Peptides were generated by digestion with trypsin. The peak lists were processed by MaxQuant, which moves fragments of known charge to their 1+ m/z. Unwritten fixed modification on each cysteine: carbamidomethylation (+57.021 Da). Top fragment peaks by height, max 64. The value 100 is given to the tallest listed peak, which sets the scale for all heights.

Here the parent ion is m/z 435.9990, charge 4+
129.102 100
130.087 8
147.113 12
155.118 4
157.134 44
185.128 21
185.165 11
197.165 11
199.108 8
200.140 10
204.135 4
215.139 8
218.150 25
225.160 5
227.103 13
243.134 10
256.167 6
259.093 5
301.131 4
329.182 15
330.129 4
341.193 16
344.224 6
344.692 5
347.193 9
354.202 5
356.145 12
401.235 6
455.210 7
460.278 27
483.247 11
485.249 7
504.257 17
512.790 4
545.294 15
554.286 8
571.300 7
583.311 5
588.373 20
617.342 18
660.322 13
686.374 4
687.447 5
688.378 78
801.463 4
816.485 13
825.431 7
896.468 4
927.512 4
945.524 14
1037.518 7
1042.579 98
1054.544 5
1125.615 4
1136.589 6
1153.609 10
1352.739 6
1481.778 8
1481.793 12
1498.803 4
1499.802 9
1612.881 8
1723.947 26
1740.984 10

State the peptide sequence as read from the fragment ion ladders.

The neutral mass calculated from the precursor m/z 435.9990 and charge 4+ is 1739.967 Da.

y series, C-terminal end first, starting from the mass of water plus a proton (19.018):
y1 147.113: +128.095 = K
y2 218.150: +71.037 = A
y3 347.193: +129.043 = E
y4 460.278: +113.085 = L/I
y5 588.373: +128.095 = K
y6 687.447: +99.074 = V
y7 816.485: +129.038 = E
y8 945.524: +129.039 = E
y9 1042.579: +97.055 = P
y? 1499.802: +457.223 = residues left unassigned
y? 1612.881: +113.079 = L/I
Difference between MH+ and the last y ion: 128.09 = K

Beginning at a proton (1.007), read the b ions from the N-terminus:
b? 1054.544: +1053.537 = residues left unassigned
b? 1153.609: +99.065 = V

From these steps alone: KL[457.223]PEEVKLEAK. L is written for L/I.

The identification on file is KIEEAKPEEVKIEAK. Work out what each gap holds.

EEAK accounts for the 457.223 gap (calc. 457.217).
Peptide mass: 1739.967 Da (calculated).

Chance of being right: 99%
Fragment matches:
129.102: y_1-H2O
130.087: y_1-NH3
147.113: y_1
200.140: y_2-H2O
218.150: y_2
225.160: b_2-NH3
329.182: y_3-H2O
330.129: int EEA
344.224: y_6 2+
347.193: y_3
354.202: b_3-NH3
356.145: int PEE
460.278: y_4
483.247: b_4-NH3
512.790: y_9-H2O 2+
554.286: b_5-NH3
583.311: int PEEVK
588.373: y_5
687.447: y_6
816.485: y_7
927.512: y_8-H2O
945.524: y_8
1037.518: b_9-NH3
1042.579: y_9
1054.544: b_9
1125.615: a_10
1136.589: b_10-NH3
1153.609: b_10
1352.739: y_12-H2O
1481.778: y_13-H2O
1499.802: y_13
1612.881: y_14
1740.984: precursor